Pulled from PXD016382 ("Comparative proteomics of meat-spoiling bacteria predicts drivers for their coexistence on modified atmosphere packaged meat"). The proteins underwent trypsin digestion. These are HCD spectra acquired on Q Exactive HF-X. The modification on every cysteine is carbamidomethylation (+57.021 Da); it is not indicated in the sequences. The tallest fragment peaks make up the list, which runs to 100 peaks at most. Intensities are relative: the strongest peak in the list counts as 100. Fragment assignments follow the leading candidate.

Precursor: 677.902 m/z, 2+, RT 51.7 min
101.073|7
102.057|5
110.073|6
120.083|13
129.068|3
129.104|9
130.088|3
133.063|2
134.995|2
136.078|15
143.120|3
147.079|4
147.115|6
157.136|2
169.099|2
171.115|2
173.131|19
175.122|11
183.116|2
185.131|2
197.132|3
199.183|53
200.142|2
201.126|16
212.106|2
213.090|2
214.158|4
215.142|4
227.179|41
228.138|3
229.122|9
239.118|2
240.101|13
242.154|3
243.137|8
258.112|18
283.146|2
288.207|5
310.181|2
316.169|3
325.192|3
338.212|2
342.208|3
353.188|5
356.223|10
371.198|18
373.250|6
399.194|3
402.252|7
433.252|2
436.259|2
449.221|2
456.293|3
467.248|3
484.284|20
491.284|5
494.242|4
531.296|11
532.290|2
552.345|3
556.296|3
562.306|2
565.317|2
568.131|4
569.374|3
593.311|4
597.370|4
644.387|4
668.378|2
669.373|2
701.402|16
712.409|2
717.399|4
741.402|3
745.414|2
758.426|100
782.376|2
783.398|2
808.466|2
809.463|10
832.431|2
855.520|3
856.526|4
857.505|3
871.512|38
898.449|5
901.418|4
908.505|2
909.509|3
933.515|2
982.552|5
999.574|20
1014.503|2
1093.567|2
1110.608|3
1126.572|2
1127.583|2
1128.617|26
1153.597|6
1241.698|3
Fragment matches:
* 101.073 = imm Q
* 102.057 = imm E
* 143.120 = IG-CO internal
* 171.115 = IG internal
* 175.122 = y1
* 199.183 = a2
* 200.142 = NI-CO internal
* 214.158 = QI-CO internal
* 215.142 = LE-CO internal
* 227.179 = b2
* 228.138 = NI internal
* 240.101 = EQ-H2O internal
* 242.154 = QI internal
* 243.137 = LE internal
* 258.112 = EQ internal
* 288.207 = y2
* 338.212 = b3-H2O
* 353.188 = LEQ-H2O internal
* 356.223 = b3
* 371.198 = LEQ internal
* 402.252 = y3
* 436.259 = y8++
* 484.284 = b4
* 491.284 = y9-H2O++
* 531.296 = y4
* 556.296 = y10-NH3++
* 569.374 = a5
* 597.370 = b5
* 644.387 = y5
* 701.402 = y6
* 741.402 = y7-NH3
* 758.426 = y7
* 871.512 = y8
* 982.552 = y9-NH3
* 999.574 = y9
* 1110.608 = y10-H2O
* 1128.617 = y10
* 1241.698 = y11
Peptide: ILEQIGGLENIR [confident, 99%]
Elemental formula: C59H103N17O19
Share of listed intensity explained: 66%
Neutral mass: 1353.789 Da